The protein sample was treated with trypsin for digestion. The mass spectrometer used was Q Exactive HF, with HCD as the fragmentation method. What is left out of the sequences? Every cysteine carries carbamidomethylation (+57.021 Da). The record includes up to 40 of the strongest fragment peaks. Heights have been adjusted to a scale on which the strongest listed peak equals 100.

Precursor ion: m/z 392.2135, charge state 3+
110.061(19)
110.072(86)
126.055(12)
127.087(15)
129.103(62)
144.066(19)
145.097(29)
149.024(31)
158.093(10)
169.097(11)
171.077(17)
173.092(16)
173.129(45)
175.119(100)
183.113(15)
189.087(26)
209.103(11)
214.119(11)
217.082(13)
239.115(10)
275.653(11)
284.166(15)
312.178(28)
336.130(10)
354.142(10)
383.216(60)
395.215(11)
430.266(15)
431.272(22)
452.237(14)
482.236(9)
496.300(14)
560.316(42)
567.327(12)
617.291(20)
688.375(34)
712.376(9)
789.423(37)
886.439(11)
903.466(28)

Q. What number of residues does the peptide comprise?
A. Number of residues: 10.

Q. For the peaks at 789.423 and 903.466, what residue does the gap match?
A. The residue mass of asparagine (N) is 114.043, which matches the gap of 114.043.

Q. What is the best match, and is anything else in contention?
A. {"ATVNTQEQKR": "very strong"}

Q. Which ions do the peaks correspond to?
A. a2 145.097, y1-NH3 158.093, b2 173.092, y1 175.119, y6²⁺ 395.215, y3 431.272, y7²⁺ 452.237, y4 560.316, y5 688.375, y6 789.423, y7-NH3 886.439, y7 903.466

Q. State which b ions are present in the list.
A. b2.

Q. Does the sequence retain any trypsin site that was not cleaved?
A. 1 left uncut: after K9.

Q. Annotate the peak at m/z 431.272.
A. The peak at m/z 431.272 is y3: the last 3 residues (QKR), charge 1+.